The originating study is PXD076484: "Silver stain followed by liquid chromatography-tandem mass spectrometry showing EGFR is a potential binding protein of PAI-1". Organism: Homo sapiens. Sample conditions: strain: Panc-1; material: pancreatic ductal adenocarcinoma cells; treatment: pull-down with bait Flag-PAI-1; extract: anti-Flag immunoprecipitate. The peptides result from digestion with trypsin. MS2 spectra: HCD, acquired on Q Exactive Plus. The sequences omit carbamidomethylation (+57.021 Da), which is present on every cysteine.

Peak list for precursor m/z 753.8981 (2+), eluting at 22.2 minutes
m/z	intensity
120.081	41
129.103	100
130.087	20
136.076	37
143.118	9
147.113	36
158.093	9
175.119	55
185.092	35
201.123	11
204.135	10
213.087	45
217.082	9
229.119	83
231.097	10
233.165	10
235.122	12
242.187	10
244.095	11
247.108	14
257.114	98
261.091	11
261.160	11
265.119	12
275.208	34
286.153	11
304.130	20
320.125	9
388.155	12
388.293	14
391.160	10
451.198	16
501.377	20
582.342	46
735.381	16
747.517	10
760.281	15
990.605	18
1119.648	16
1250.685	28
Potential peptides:
1. (+26)-TEMENEFVLIKK - likely, 80%
Neutral mass: 1505.782 Da
Peak annotations:
147.11  y1
275.21  y2
388.29  y3
501.38  y4
747.52  y6
990.61  y8
1119.65  y9
1250.69  y10
257.11  b2
388.16  b3
760.28  b6
129.10  y1-18
130.09  y1-17
229.12  a2
242.19  internal IK
244.10  internal EN
261.09  internal EM
391.16  internal NEF
120.08  imm(F)